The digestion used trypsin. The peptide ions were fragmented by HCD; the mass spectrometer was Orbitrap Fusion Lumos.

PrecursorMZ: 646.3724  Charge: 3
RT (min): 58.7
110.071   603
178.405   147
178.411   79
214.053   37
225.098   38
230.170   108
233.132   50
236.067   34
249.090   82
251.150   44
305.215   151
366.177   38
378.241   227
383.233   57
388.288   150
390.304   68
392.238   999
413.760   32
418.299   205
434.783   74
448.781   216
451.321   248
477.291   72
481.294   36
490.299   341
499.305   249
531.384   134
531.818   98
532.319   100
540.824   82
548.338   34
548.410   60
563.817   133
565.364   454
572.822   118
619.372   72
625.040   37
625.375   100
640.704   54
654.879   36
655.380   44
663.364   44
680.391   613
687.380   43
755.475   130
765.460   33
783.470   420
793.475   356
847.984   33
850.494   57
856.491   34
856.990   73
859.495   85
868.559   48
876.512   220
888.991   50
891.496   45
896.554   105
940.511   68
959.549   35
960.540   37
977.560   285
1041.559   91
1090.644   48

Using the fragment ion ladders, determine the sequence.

The precursor ion (m/z 646.3724, charge 3+) has a neutral mass of 1936.095 Da.

Reading from the C-terminal end, the y series starts at water plus a proton (19.018):
y1 451.321: +432.303 = K(+304.21)
y2 565.364: +114.043 = N
y3 680.391: +115.027 = D
y4 793.475: +113.084 = L/I
y5 940.511: +147.036 = M(+15.99)
y6 1041.559: +101.048 = T
What is left from the last y ion to MH+: 895.54 = a stretch of undetermined residues

Here is the b series, read from the N-terminus and starting from a proton (1.007):
b1 418.299: +417.292 = L/I with the terminal +304.21
b2 531.384: +113.085 = L/I
b4 783.470: +252.086 = a gap, perhaps D + H
b5 896.554: +113.084 = L/I

Result: [+304.2071]-LL<gap 252.086>LTM[+15.9949]LDNK[+304.2071], incomplete where a mass is shown. Leu and Ile weigh the same, so both are written L.

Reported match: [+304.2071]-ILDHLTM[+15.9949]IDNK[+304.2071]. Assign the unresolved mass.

The gap of 252.086 is DH, calculated 252.086.
Peptide mass: 1936.095 Da (calculated).

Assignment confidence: 99%
Annotation:
b4^2	392.24
y3	680.39
H immonium	110.07
y2	565.36
b4	783.47
y4	793.48
b6-H2O^2	490.30
y6-CH4SO	977.56
b6^2	499.31
y1	451.32
y5-CH4SO	876.51
b5^2	448.78
b1	418.30
whole tag	305.22
b2	531.38
b7-H2O^2	563.82
a4	755.48
b7^2	572.82
b5	896.55
y6	1041.56
int TM[+15.9949]	249.09
y5	940.51
a1	390.30
b4-H2O^2	383.23
precursor-NH3^3	640.70
y7-CH4SO	1090.64
a5	868.56
y3-NH3	663.36
int HL	251.15
int LDH	366.18
precursor-CH4SO^3	625.04
y2-NH3	548.34
b4-H2O	765.46